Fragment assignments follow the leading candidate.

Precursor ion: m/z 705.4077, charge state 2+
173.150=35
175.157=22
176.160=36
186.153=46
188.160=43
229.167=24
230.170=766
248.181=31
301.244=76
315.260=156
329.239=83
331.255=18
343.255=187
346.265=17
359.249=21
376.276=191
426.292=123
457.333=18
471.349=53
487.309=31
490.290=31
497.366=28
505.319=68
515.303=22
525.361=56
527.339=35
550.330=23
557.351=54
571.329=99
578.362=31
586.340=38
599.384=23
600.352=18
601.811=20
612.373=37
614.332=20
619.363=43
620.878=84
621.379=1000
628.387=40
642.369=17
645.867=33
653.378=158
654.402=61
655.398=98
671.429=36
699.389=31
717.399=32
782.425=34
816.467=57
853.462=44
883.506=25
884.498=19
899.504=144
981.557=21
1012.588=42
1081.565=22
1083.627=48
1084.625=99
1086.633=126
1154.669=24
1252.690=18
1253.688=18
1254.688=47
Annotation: 230.170 tag ion; 301.244 a1; 329.239 b1; 359.249 y1-NH3; 376.276 y1; 487.309 y2-H2O; 505.319 y2; 557.351 b2; 619.363 y3; 628.387 b3; 782.425 y4; 853.462 y5; 1081.565 y6
ID: [+229.1629]-VK[+100.0160]AYNEK[+229.1629] [tentative]
Measured neutral mass: 1408.801 Da

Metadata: Sample organism: Mus musculus. Sample details: strain: C57BL/6 background; material: tibialis anterior muscle; health: mixed: healthy and Duchenne muscular dystrophy models; time: 16 weeks of age; multiplexed genotypes: wild type, mdx, mdx52 (3 mice each); fraction: IEF fraction 56. The proteins had been digested by trypsin. Setup: Q Exactive, HCD.